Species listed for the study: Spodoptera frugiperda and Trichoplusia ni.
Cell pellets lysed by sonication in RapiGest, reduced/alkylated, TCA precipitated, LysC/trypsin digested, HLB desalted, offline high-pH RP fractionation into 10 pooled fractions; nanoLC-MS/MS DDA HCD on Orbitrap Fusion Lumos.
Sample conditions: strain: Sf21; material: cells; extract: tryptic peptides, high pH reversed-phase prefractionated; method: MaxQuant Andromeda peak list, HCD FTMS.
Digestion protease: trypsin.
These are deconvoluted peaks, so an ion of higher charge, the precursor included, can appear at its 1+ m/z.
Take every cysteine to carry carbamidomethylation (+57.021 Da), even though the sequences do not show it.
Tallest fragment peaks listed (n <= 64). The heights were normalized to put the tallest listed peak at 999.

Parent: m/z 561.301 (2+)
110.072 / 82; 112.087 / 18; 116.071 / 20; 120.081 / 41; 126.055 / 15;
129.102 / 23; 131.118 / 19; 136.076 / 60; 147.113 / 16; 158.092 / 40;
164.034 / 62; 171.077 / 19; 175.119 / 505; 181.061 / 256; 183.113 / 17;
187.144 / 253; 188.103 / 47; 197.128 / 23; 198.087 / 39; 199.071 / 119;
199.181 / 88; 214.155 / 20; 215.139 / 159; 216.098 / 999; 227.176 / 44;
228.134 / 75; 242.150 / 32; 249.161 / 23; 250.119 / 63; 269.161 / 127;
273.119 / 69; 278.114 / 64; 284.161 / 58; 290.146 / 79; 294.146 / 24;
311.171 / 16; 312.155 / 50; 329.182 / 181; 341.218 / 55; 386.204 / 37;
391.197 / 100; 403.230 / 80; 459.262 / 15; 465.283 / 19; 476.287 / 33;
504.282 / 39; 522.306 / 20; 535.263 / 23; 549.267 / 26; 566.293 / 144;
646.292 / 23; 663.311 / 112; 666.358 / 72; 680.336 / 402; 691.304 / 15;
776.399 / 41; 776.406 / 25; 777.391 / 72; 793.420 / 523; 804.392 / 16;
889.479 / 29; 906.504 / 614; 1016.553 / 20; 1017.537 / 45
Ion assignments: 175.119: y1+ +R | 290.146: y2+ +D | 403.230: y3+ +I | 566.293: y4+ +Y | 680.336: y5+ +N | 793.420: y6+ +L | 906.504: y7+ +L | 216.098: b2+ +SQ | 329.182: b3+ +L | 158.092: y1-NH3+ | 273.119: y2-NH3+ | 386.204: y3-NH3+ | 549.267: y4-NH3+ | 663.311: y5-NH3+ | 776.399: y6-NH3+ | 889.479: y7-NH3+ | 1016.553: y8-H2O+ | 1017.537: y8-NH3+ | 198.087: b2-H2O+ | 199.071: b2-NH3+ | 311.171: b3-H2O+ | 312.155: b3-NH3+ | 188.103: a2+ | 199.181: internal LL-CO | 214.155: internal QL-CO | 227.176: internal LL | 228.134: internal LN | 242.150: internal QL | 250.119: internal NY-CO | 278.114: internal NY | 341.218: internal LLN | 391.197: internal LNY | 504.282: internal LLNY | 112.087: R-NH3 immonium | 136.076: Y immonium
Suggested sequence: SQLLNYIDR
Est. probability: 99%
Close rivals: none close
Formula: C49H80N14O16 | Calculated monoisotopic mass: 1120.5877 Da | Matched intensity: 76% | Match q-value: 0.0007 | Neutral mass: 1120.587 Da